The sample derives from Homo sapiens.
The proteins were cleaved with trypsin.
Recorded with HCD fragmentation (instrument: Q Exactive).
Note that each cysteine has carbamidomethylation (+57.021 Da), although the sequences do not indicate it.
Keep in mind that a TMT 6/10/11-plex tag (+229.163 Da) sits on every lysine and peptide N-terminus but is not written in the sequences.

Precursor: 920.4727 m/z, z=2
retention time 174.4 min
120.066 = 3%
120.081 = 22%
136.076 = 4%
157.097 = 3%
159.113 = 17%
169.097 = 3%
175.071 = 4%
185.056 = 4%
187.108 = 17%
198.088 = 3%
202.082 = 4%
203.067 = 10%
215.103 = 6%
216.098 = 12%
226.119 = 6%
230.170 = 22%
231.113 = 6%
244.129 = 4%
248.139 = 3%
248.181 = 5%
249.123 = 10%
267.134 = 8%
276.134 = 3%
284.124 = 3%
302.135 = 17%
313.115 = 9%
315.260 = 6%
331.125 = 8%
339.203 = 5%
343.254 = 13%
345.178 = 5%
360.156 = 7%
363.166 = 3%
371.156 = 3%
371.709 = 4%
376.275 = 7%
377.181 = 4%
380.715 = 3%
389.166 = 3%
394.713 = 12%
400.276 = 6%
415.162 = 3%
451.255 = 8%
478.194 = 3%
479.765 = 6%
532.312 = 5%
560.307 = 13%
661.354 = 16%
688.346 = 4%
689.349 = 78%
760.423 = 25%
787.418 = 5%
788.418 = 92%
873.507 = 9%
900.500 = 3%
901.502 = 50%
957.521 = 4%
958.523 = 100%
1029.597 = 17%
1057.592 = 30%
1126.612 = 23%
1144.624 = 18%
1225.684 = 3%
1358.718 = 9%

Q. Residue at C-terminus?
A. Threonine, symbol T.

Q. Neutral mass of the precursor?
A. 1838.931 Da, calculated as (m/z − 1.00728) × 2.

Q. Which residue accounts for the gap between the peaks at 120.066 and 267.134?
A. It works out to 147.068, which fits phenylalanine (F) (residue mass 147.068).

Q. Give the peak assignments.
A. {"120.066": "y1", "267.134": "y2", "343.254": "b1", "400.276": "b2", "560.307": "b3", "689.349": "b4", "788.418": "b5", "901.502": "b6", "958.523": "b7", "1057.592": "b8", "1144.624": "b9", "1358.718": "b11", "249.123": "y2-H2O", "377.181": "y3-H2O", "1126.612": "b9-H2O", "1225.684": "b10-H2O", "315.260": "a1", "532.312": "a3", "661.354": "a4", "760.423": "a5", "873.507": "a6", "1029.597": "a8", "157.097": "internal GV", "159.113": "internal VS-CO", "169.097": "internal VS-H2O", "175.071": "internal DS-CO", "185.056": "internal DS-H2O", "187.108": "internal VS", "198.088": "internal SQ-H2O", "203.067": "internal DS", "215.103": "internal VD", "216.098": "internal SQ", "226.119": "internal GVS-H2O", "244.129": "internal GVS", "248.139": "internal QF-CO", "276.134": "internal QF", "284.124": "internal SVD-H2O", "302.135": "internal SVD", "313.115": "internal DSQ-H2O", "331.125": "internal DSQ", "363.166": "internal SQF", "389.166": "internal SVDS", "478.194": "internal DSQF", "120.081": "Imm-F", "230.170": "whole tag"}

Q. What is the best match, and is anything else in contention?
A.
1) LGCEVLGVSVDSQFT [0.99]

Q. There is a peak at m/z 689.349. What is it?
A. The ion observed at m/z 689.349 is b4. It represents the first 4 residues (LGCE), charge 1+.

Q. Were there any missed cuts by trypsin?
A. No missed sites.

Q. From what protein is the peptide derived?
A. Peroxiredoxin-2 (PRDX2, P32119), residues 68 to 82.

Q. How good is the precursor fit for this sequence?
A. The error is +1.2 ppm relative to the theoretical m/z of 920.4716.